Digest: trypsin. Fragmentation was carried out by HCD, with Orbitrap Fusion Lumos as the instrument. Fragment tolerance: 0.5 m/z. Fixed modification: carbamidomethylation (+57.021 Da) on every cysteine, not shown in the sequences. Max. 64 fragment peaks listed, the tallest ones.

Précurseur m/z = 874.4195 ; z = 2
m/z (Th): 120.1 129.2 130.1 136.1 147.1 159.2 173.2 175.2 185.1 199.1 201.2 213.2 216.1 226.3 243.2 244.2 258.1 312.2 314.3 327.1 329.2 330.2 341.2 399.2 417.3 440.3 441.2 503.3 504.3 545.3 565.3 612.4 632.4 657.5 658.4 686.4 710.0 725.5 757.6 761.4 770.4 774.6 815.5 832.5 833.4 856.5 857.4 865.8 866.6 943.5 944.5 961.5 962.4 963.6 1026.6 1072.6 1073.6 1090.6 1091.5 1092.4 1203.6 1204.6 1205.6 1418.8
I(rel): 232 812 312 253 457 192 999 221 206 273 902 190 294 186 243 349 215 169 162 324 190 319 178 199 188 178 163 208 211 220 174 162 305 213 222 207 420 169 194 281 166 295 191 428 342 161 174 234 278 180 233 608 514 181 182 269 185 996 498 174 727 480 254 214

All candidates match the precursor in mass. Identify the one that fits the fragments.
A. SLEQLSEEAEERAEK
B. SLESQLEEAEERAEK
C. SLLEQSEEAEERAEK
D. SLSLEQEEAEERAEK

B fits best. Matches (b and y ions) = 14 for A, 16 for B, 12 for C and 11 for D.

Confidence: 0.99
Fragment assignments: 129.2 (y1-H2O) | 147.1 (y1) | 173.2 (a2) | 201.2 (b2) | 258.1 (y2-H2O) | 312.2 (b3-H2O) | 329.2 (y3-H2O) | 330.2 (b3) | 399.2 (b4-H2O) | 417.3 (b4) | 503.3 (y4) | 545.3 (b5) | 632.4 (y5) | 657.5 (y11-H2O^2) | 658.4 (b6) | 710.0 (y12^2) | 761.4 (y6) | 770.4 (b7-NH3) | 774.6 (y13^2) | 815.5 (y7-NH3) | 832.5 (y7) | 865.8 (prec-H2O^2) | 943.5 (y8-H2O) | 944.5 (y8-NH3) | 961.5 (y8) | 1090.6 (y9) | 1091.5 (y9+i) | 1203.6 (y10) | 1204.6 (y10+i) | 1418.8 (y12)